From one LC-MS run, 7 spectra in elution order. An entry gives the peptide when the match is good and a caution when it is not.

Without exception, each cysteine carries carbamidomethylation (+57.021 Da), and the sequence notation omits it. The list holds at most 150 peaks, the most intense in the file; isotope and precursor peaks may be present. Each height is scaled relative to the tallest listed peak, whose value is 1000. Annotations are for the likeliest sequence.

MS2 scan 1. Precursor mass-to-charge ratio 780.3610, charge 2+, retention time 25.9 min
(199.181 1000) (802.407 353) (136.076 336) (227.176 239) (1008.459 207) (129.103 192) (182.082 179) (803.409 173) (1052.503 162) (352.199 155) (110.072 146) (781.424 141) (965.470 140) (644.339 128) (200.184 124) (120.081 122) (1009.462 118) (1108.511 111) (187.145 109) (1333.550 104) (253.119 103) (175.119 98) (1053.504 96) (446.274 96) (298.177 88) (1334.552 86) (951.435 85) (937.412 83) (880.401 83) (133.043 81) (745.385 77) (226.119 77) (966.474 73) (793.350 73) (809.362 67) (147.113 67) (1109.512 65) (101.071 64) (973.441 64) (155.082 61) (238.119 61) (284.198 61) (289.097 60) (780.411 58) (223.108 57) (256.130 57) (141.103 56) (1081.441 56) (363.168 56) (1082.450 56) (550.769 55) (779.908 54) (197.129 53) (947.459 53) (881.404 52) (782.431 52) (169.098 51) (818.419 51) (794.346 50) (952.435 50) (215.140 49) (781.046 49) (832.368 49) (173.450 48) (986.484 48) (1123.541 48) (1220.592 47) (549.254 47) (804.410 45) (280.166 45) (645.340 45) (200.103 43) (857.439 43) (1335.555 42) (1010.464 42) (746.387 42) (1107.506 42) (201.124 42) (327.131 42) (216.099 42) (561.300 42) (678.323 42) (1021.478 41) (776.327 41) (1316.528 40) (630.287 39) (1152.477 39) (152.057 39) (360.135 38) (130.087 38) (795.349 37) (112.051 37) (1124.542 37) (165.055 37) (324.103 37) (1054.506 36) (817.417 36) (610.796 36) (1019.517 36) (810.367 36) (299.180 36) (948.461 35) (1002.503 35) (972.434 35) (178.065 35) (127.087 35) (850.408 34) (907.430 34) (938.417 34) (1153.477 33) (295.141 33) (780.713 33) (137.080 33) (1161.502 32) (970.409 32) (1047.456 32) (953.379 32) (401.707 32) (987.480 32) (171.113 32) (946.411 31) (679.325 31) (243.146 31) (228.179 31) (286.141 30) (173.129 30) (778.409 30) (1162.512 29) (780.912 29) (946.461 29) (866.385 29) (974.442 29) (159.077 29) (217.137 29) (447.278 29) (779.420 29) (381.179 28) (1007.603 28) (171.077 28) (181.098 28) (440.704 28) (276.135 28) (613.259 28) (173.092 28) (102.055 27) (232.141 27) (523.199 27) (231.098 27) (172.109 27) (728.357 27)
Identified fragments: 182.082 [y1 +Y], 253.119 [y2 +A], 381.179 [y3 +Q], 832.368 [y6 +KYC], 946.411 [y7 +N], 1047.456 [y8 +T], 1161.502 [y9 +N], 1333.550 [y11 +GD], 227.176 [b2 +II], 284.198 [b3 +G], 728.357 [b7], 1019.517 [b9 +KY], 363.168 [y3-H2O], 523.199 [y4-H2O], 1316.528 [y11-NH3], 199.181 [a2], 286.141 [internal IGD], 360.135 [internal CQA], 101.071 [immonium Q], 133.043 [immonium C(cam)], 136.076 [immonium Y], 137.080 [immonium Y M+1], 200.184 [a2 M+1], 228.179 [b2 M+1], 1162.512 [y9 M+1], 1334.552 [y11 M+1], 1335.555 [y11 M+2]
Likeliest peptide: IIGDNTNKYCQAY (confidence 0.99)

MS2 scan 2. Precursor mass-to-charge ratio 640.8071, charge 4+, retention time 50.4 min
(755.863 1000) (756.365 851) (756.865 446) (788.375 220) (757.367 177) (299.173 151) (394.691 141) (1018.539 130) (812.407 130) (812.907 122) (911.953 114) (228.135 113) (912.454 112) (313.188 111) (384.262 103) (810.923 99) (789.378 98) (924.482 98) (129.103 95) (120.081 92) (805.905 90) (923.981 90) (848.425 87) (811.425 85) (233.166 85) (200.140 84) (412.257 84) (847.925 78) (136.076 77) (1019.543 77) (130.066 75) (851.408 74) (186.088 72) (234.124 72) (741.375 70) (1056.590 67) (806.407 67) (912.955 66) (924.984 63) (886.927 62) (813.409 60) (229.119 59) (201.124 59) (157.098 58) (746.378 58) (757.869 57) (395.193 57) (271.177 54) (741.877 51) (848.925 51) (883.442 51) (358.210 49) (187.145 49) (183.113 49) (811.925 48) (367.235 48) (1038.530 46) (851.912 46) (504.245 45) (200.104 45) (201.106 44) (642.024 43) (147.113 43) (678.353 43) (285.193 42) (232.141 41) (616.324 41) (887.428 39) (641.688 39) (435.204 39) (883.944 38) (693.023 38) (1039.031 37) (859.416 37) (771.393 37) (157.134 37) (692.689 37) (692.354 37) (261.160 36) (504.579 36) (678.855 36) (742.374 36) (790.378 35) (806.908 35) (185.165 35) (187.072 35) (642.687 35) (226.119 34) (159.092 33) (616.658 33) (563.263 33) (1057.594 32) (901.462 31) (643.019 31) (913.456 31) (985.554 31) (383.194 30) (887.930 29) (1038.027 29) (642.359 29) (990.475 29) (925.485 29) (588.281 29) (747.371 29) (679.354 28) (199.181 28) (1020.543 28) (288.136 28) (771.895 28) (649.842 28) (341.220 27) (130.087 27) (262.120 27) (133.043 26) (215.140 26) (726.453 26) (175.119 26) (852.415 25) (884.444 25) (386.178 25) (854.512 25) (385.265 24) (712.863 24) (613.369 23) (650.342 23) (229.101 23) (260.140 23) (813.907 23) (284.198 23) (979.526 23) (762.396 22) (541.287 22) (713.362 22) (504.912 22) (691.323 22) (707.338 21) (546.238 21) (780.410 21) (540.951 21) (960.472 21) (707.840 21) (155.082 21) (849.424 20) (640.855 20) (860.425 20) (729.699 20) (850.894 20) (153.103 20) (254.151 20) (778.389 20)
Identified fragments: 147.113 [y1 +K], 435.204 [y4 +GAC], 563.263 [y5 +Q], 691.323 [y6 +Q], 788.375 [y7 +P], 394.691 [y7++], 859.416 [y8 +A], 649.842 [b12++], 678.353 [b13++ +G], 771.393 [b14++ +W], 851.408 [b15++ +C], 886.927 [b16++ +A], 129.103 [y1-H2O], 130.087 [y1-NH3], 546.238 [y5-NH3], 386.178 [y7-NH3++], 367.235 [b3-H2O], 990.475 [b18-H2O++], 120.081 [immonium F], 133.043 [immonium C(cam)], 159.092 [immonium W], 395.193 [y7++ M+1], 650.342 [b12++ M+1], 678.855 [b13++ M+1], 679.354 [b13++ M+2], 771.895 [b14++ M+1], 789.378 [y7 M+1], 790.378 [y7 M+2], 851.912 [b15++ M+1], 852.415 [b15++ M+2], 860.425 [y8 M+1], 887.428 [b16++ M+1], 887.930 [b16++ M+2]
Likeliest peptide: KIE[Methyl]DISGFTHGVGWCAPQQGACK (confidence 0.20); KIED[Methyl]ISGFTHGVGWCAPQQGACK (confidence 0.15)
The fragments leave the site open.

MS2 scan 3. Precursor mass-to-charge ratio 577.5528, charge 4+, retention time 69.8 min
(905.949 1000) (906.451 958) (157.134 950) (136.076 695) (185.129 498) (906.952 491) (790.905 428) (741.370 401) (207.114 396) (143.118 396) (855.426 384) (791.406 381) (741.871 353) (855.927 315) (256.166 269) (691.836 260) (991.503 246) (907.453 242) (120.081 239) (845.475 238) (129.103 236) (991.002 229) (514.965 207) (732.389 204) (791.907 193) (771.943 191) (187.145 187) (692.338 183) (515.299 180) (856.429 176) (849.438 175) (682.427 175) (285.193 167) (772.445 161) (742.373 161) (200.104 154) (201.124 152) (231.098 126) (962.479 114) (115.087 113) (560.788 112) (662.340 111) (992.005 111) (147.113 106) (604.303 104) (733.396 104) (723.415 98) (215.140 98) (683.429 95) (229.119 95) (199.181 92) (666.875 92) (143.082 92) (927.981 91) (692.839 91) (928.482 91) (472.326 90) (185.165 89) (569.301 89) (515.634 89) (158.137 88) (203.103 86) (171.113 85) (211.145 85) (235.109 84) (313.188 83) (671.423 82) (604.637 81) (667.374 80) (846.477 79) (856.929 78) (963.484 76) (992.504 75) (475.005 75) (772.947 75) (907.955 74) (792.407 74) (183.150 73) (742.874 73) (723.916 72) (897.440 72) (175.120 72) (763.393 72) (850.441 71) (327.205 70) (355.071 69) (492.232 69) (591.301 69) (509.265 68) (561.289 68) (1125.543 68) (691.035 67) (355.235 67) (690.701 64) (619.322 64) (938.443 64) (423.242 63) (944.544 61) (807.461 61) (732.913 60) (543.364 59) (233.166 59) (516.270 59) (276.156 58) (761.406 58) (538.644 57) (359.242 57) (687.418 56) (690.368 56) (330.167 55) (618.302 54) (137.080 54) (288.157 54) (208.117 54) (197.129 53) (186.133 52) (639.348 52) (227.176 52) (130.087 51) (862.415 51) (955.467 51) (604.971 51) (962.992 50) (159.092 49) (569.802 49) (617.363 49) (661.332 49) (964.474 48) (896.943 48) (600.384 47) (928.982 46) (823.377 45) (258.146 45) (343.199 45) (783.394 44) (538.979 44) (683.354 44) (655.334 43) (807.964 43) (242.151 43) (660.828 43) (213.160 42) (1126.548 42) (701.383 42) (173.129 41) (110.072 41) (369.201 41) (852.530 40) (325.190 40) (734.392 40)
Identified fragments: 175.120 [y1 +R], 369.201 [y3 +HG], 516.270 [y4 +F], 849.438 [y7 +GYL], 964.474 [y8 +N[Deamidated]], 560.788 [y9++ +R], 618.302 [y10++ +D], 691.836 [y11++ +F], 741.370 [y12++ +V], 790.905 [y13++ +V], 855.426 [y14++ +E], 905.949 [y15++ +T], 604.303 [y15+++], 991.002 [y17++ +GI], 185.129 [b2 +AL], 256.166 [b3 +A], 327.205 [b4 +A], 896.943 [y15-H2O++], 897.440 [y15-NH3++], 157.134 [a2], 115.087 [internal AA-CO], 143.082 [internal AA], 143.118 [internal GI-CO], 171.113 [internal GI], 187.145 [internal IT-CO], 197.129 [internal IT-H2O], 200.104 [internal AAG], 201.124 [internal EV-CO], 203.103 [internal TE-CO], 215.140 [internal IT], 229.119 [internal EV], 231.098 [internal TE], 242.151 [internal AGI], 313.188 [internal LAAG], 330.167 [internal TEV], 343.199 [internal AGIT], 110.072 [immonium H], 120.081 [immonium F], 136.076 [immonium Y], 137.080 [immonium Y M+1], 158.137 [a2 M+1], 186.133 [b2 M+1], 561.289 [y9++ M+1], 604.637 [y15+++ M+1], 604.971 [y15+++ M+2], 692.338 [y11++ M+1], 692.839 [y11++ M+2], 741.871 [y12++ M+1], 742.373 [y12++ M+2], 742.874 [y12++ M+3], 791.406 [y13++ M+1], 791.907 [y13++ M+2], 792.407 [y13++ M+3], 850.441 [y7 M+1], 855.927 [y14++ M+1], 856.429 [y14++ M+2], 856.929 [y14++ M+3], 906.451 [y15++ M+1], 906.952 [y15++ M+2], 907.453 [y15++ M+3], 991.503 [y17++ M+1], 992.005 [y17++ M+2], 992.504 [y17++ M+3]
Likeliest peptide: ALAAGITEVVFDRN[Deamidated]GYLFHGR (confidence 0.99)

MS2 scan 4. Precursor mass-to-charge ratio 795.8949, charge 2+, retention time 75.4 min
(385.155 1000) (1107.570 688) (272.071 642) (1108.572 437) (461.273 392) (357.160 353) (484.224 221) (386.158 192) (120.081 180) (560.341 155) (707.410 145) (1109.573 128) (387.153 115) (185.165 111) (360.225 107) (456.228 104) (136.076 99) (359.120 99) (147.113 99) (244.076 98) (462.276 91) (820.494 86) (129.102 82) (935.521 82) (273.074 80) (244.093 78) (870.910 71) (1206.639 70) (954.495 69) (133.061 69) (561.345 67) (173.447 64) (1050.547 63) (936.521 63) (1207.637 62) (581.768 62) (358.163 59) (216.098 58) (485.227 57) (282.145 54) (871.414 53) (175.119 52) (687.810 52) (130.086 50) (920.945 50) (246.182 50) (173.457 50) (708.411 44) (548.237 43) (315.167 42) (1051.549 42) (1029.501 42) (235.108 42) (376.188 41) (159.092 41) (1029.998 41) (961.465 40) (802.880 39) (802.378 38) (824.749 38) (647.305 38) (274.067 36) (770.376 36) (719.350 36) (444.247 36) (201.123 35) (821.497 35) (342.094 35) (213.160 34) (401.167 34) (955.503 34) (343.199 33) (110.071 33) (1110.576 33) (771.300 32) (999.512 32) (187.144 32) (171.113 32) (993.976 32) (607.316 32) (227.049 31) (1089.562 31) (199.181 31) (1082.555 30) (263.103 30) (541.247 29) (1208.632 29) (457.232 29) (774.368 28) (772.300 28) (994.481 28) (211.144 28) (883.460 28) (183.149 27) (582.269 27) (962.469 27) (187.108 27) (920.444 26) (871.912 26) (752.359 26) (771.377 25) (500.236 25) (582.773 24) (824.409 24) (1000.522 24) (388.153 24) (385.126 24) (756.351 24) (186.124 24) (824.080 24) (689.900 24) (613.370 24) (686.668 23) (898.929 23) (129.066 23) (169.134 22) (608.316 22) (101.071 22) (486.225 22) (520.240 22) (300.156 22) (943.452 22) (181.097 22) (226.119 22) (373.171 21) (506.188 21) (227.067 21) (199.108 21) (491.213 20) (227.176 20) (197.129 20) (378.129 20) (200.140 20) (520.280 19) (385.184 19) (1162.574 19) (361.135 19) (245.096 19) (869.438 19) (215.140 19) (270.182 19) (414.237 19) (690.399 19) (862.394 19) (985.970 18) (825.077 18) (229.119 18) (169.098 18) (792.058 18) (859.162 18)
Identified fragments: 147.113 [y1 +K], 246.182 [y2 +V], 360.225 [y3 +N], 461.273 [y4 +T], 560.341 [y5 +V], 707.410 [y6 +F], 820.494 [y7 +L], 935.521 [y8 +D], 1050.547 [y9 +D], 1107.570 [y10 +G], 1206.639 [y11 +V], 272.071 [b2 +CQ[Ammonia-loss]], 385.155 [b3 +L], 484.224 [b4 +V], 541.247 [b5 +G], 771.300 [b7 +DD], 129.102 [y1-H2O], 130.086 [y1-NH3], 343.199 [y3-NH3], 444.247 [y4-NH3], 1089.562 [y10-H2O], 244.076 [a2], 357.160 [a3], 456.228 [a4], 185.165 [internal LV-CO], 201.123 [internal VT], 213.160 [internal LV], 216.098 [internal TN], 229.119 [internal DL], 270.182 [internal LVG], 315.167 [internal VTN], 376.188 [internal DLF], 387.153 [internal VGDD], 401.167 [internal GDDL], 414.237 [internal VTNV], 491.213 [internal DDLF], 120.081 [immonium F], 273.074 [b2 M+1], 358.163 [a3 M+1], 386.158 [b3 M+1], 388.153 [internal VGDD M+1], 457.232 [a4 M+1], 462.276 [y4 M+1], 485.227 [b4 M+1], 561.345 [y5 M+1], 708.411 [y6 M+1], 772.300 [b7 M+1], 821.497 [y7 M+1], 936.521 [y8 M+1], 1051.549 [y9 M+1], 1108.572 [y10 M+1], 1109.573 [y10 M+2], 1110.576 [y10 M+3], 1207.637 [y11 M+1], 1208.632 [y11 M+2]
Likeliest peptide: CQ[Ammonia-loss]LVGDDLFVTNVK (confidence 0.75)

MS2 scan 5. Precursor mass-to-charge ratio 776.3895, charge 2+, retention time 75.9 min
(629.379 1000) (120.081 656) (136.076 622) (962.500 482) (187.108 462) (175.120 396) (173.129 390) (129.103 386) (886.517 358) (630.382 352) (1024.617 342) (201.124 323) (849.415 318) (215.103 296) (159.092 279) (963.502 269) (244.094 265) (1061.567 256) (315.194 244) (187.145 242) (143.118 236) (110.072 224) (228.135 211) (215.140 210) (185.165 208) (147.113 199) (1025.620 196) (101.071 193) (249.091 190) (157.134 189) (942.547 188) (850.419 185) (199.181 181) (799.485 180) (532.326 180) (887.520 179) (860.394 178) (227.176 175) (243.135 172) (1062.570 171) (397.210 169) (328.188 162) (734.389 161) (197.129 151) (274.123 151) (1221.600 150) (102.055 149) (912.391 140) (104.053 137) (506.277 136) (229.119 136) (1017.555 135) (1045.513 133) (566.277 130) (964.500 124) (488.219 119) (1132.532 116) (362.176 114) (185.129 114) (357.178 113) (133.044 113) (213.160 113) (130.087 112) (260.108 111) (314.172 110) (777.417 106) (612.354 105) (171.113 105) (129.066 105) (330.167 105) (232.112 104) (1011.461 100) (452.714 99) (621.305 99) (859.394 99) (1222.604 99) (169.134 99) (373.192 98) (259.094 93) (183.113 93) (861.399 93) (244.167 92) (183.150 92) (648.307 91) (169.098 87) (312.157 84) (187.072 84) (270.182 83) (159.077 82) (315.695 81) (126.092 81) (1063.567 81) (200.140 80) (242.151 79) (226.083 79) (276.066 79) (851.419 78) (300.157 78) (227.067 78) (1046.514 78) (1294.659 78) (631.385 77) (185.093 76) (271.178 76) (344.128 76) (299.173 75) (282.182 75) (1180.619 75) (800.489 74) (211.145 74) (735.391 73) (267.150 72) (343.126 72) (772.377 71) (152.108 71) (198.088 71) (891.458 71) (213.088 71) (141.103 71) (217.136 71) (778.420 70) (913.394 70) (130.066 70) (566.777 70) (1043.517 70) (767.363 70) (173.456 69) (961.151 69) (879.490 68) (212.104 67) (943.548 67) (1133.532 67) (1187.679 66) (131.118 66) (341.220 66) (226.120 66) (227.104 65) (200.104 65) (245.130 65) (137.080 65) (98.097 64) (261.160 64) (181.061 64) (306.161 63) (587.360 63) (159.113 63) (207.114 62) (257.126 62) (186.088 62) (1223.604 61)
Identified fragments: 175.120 [y1 +R], 306.161 [y2 +M], 506.277 [y4 +TV], 621.305 [y5 +D], 734.389 [y6 +L], 849.415 [y7 +D], 962.500 [y8 +I], 1061.567 [y9 +V], 1221.600 [y10 +C], 215.103 [b2 +DV], 328.188 [b3 +L], 488.219 [b4 +C], 1043.517 [b9], 187.108 [a2], 104.053 [immonium M], 133.044 [immonium C(cam)], 735.391 [y6 M+1], 850.419 [y7 M+1], 851.419 [y7 M+2], 963.502 [y8 M+1], 964.500 [y8 M+2], 1062.570 [y9 M+1], 1063.567 [y9 M+2], 1222.604 [y10 M+1], 1223.604 [y10 M+2]
Likeliest peptide: DVLCVIDLDTVMR isolated at M+3 (confidence 0.90)

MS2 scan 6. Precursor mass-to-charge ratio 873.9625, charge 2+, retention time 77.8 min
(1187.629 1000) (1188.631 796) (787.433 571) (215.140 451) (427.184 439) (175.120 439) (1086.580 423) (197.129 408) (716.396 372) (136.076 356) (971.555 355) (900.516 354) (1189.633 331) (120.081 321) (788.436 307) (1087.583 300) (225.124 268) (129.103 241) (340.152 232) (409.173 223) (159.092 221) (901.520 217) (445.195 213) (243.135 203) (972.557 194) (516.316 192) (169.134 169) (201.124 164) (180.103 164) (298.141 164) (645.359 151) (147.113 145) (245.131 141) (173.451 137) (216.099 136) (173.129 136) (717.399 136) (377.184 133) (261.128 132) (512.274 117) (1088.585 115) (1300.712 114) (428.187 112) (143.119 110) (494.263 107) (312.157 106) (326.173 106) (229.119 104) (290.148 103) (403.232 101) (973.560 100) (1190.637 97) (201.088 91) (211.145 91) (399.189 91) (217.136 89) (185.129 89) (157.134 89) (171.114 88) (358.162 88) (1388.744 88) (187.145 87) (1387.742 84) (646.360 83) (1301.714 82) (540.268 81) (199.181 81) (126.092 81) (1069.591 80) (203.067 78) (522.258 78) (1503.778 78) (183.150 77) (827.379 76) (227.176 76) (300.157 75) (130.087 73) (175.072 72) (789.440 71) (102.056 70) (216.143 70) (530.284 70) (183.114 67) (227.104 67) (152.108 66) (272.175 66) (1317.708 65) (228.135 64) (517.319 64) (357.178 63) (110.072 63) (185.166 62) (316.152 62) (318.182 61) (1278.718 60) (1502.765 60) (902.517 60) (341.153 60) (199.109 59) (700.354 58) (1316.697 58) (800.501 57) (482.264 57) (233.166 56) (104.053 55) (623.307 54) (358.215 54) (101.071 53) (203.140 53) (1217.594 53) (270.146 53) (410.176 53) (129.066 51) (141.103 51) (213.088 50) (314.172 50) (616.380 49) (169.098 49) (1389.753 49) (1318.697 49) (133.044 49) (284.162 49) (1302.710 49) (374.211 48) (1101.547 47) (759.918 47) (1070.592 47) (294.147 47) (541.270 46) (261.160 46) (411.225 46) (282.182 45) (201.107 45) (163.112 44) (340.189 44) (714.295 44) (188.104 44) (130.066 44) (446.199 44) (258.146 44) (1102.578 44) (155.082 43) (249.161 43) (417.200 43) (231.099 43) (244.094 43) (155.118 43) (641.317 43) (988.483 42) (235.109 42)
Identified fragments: 175.120 [y1 +R], 290.148 [y2 +D], 403.232 [y3 +I], 516.316 [y4 +L], 645.359 [y5 +E], 716.396 [y6 +A], 787.433 [y7 +A], 900.516 [y8 +L], 971.555 [y9 +A], 1086.580 [y10 +D], 1187.629 [y11 +T], 1300.712 [y12 +I], 1387.742 [y13 +S], 1502.765 [y14 +D], 243.135 [b2 +EL], 358.162 [b3 +D], 445.195 [b4 +S], 225.124 [b2-H2O], 340.152 [b3-H2O], 427.184 [b4-H2O], 540.268 [b5-H2O], 641.317 [b6-H2O], 827.379 [b8-H2O], 102.056 [a1], 215.140 [a2], 417.200 [a4], 157.134 [internal AL-CO], 173.129 [internal SI-CO], 175.072 [internal DS-CO], 183.114 [internal SI-H2O], 185.129 [internal AL], 199.181 [internal LI-CO], 201.088 [internal AE], 201.124 [internal SI], 203.067 [internal DS], 227.176 [internal LI], 229.119 [internal LD], 298.141 [internal LDS-H2O], 300.157 [internal DAL], 314.172 [internal AEL], 316.152 [internal LDS], 216.143 [a2 M+1], 341.153 [b3-H2O M+1], 428.187 [b4-H2O M+1], 446.199 [b4 M+1], 517.319 [y4 M+1], 541.270 [b5-H2O M+1], 646.360 [y5 M+1], 717.399 [y6 M+1], 788.436 [y7 M+1], 789.440 [y7 M+2], 901.520 [y8 M+1], 902.517 [y8 M+2], 972.557 [y9 M+1], 973.560 [y9 M+2], 1087.583 [y10 M+1], 1088.585 [y10 M+2], 1188.631 [y11 M+1], 1189.633 [y11 M+2], 1190.637 [y11 M+3], 1301.714 [y12 M+1], 1302.710 [y12 M+2], 1388.744 [y13 M+1], 1389.753 [y13 M+2], 1503.778 [y14 M+1]
Likeliest peptide: ELDSITDALAAELIDR isolated at M+2 (confidence 0.90)

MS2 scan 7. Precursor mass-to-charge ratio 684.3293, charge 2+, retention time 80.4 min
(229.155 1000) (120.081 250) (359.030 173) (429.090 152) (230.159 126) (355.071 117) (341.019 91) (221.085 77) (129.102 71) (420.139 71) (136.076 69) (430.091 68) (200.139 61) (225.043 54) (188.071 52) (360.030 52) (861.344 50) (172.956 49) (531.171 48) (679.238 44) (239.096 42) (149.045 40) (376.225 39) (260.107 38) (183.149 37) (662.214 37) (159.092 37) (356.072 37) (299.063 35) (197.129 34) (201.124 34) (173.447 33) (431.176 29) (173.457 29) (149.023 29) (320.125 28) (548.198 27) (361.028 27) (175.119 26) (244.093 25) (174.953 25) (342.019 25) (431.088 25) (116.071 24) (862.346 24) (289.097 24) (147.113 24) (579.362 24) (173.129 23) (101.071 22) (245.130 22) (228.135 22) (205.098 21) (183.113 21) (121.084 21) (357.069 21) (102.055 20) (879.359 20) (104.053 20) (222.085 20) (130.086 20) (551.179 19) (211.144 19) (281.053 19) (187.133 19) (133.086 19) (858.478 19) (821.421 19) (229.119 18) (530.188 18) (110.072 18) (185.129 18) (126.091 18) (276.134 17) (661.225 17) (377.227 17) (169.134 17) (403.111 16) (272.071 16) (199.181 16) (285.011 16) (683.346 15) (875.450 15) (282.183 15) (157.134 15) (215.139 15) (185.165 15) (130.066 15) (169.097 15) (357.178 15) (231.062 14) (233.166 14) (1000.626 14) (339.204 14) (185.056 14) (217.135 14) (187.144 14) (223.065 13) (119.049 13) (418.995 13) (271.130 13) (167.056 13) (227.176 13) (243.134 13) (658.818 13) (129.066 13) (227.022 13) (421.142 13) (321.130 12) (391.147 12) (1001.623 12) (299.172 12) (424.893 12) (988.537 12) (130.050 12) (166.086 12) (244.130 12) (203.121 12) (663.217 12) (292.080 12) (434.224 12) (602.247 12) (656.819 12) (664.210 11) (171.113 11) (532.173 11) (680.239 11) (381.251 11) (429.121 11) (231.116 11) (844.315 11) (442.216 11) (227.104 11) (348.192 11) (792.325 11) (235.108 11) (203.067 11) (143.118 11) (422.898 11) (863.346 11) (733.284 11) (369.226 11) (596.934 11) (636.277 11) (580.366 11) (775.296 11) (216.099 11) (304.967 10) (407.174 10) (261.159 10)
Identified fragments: 229.155 [y2 +PL], 376.225 [y3 +F], 289.097 [b2 +QC], 420.139 [b3 +M], 548.198 [b4 +Q], 679.238 [b5 +M], 792.325 [b6 +I], 879.359 [b7 +S], 211.144 [y2-H2O], 272.071 [b2-NH3], 403.111 [b3-NH3], 530.188 [b4-H2O], 531.171 [b4-NH3], 661.225 [b5-H2O], 662.214 [b5-NH3], 775.296 [b6-NH3], 861.344 [b7-H2O], 101.071 [a1], 173.129 [internal IS-CO], 183.113 [internal IS-H2O], 201.124 [internal IS], 217.135 [internal FP-CO], 233.166 [internal LF-CO], 245.130 [internal FP], 260.107 [internal MQ], 261.159 [internal LF], 292.080 [internal CM], 348.192 [internal SLF], 391.147 [internal MQM], 551.179 [internal CMQM], 104.053 [immonium M], 120.081 [immonium F], 121.084 [immonium F M+1], 230.159 [y2 M+1], 377.227 [y3 M+1], 421.142 [b3 M+1], 532.173 [b4-NH3 M+1], 663.217 [b5-NH3 M+1], 680.239 [b5 M+1], 862.346 [b7-H2O M+1], 863.346 [b7-H2O M+2]
Likeliest peptide: QCMQMISLFPL (confidence 0.99)

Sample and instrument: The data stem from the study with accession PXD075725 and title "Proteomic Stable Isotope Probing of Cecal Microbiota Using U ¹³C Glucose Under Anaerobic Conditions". Recorded for this sample: organism: mouse cecal microbiota; treatment: 100% U-13C glucose labelling; medium: deoxygenated M9 medium with 0.3 g/L sodium thioglycolate; setting: anaerobic incubation. Protease used: trypsin. These are HCD spectra acquired on Orbitrap Fusion Lumos.